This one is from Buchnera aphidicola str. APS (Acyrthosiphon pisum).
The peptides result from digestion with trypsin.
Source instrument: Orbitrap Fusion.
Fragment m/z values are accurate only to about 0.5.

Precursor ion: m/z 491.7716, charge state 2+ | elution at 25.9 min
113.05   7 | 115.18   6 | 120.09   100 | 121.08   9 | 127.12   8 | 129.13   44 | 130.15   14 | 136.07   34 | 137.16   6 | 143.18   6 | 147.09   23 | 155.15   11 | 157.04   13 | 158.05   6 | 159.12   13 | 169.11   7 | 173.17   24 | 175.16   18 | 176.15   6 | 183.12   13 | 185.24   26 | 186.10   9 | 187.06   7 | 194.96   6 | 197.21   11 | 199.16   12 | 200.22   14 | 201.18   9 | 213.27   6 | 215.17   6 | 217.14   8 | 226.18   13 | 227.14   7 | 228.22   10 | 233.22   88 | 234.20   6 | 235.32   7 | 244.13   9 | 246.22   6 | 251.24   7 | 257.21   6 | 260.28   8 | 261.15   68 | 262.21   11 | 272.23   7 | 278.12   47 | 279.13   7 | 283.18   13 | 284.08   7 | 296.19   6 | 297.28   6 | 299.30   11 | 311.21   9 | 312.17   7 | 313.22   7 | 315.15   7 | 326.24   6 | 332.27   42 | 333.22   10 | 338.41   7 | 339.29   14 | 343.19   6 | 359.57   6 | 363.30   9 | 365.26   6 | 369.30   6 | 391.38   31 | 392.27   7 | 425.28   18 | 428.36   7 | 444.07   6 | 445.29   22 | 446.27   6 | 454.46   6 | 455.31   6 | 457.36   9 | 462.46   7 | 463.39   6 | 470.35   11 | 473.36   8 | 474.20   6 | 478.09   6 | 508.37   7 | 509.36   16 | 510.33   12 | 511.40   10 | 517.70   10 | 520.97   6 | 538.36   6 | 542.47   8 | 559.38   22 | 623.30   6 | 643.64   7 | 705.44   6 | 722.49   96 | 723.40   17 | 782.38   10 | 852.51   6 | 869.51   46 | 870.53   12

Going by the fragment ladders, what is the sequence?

Precursor (2+) at m/z 491.7716: neutral mass 981.529 Da.

y ions read from the C-terminal end; the starting point is water plus a proton (19.018):
y1 147.09: +128.07 = K/Q
y3 332.27: +185.18 = possibly A + N, or G + K/Q
y4 445.29: +113.02 = L/I
y5 559.38: +114.09 = N
y6 722.49: +163.11 = Y
y7 869.51: +147.02 = F
Whole peptide (MH+) minus the last y ion: 113.03 = L/I

That gives LFYNL<gap 185.18>(K/Q); these steps do not settle the rest. I and L are not distinguished.

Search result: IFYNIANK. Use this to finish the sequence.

185.18 Da is AN, whose residues add up to 185.080.
Whole peptide: calculated 981.528 Da, measured 981.529.

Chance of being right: 0.99
Fragment assignments: [(120.09, "F immonium"), (722.49, "y6"), (233.22, "a2"), (261.15, "y2 or b2"), (869.51, "y7"), (129.13, "y1-H2O"), (332.27, "y3"), (136.07, "Y immonium"), (147.09, "y1"), (559.38, "y5"), (445.29, "y4"), (723.40, "y6+i"), (870.53, "y7+i"), (244.13, "y2-NH3 or b2-NH3"), (428.36, "y4-NH3"), (852.51, "y7-NH3"), (446.27, "y4+i"), (538.36, "b4")]